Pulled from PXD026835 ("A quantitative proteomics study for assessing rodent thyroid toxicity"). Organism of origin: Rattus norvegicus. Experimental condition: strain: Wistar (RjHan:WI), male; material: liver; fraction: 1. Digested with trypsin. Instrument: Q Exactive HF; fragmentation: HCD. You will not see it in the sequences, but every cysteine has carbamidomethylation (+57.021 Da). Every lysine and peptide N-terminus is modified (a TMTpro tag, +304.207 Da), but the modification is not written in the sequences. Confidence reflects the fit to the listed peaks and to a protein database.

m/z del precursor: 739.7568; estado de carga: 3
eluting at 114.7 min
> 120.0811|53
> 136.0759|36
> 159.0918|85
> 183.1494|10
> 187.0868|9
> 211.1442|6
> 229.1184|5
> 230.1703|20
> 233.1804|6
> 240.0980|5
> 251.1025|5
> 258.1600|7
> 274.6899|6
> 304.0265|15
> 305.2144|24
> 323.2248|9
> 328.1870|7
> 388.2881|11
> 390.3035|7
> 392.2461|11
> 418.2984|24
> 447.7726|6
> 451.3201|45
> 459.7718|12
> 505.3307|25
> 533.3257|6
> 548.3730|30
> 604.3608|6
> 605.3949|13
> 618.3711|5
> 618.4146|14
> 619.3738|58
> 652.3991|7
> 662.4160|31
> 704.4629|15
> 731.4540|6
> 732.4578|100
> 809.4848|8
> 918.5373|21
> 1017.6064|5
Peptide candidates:
1) ISNIWVLDYFGGPK (prob. 99%)
PTMs: only the fixed ones
Monoisotopic mass: 2216.2491 Da
Explained intensity: 77%
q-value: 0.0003
Measured neutral mass: 2216.249 Da
Stretches of unproven order: L7-Y9
Annotated peaks:
120.0811 Imm-F
136.0759 Imm-Y
159.0918 Imm-W
229.1184 internal LD
274.6899 y2(2+)
305.2144 whole tag
328.1870 internal VLD
390.3035 a1
418.2984 b1
451.3201 y1
505.3307 b2
548.3730 y2
605.3949 y3
619.3738 b3
662.4160 y4
704.4629 a4
732.4578 b4
809.4848 y5
918.5373 b5
1017.6064 b6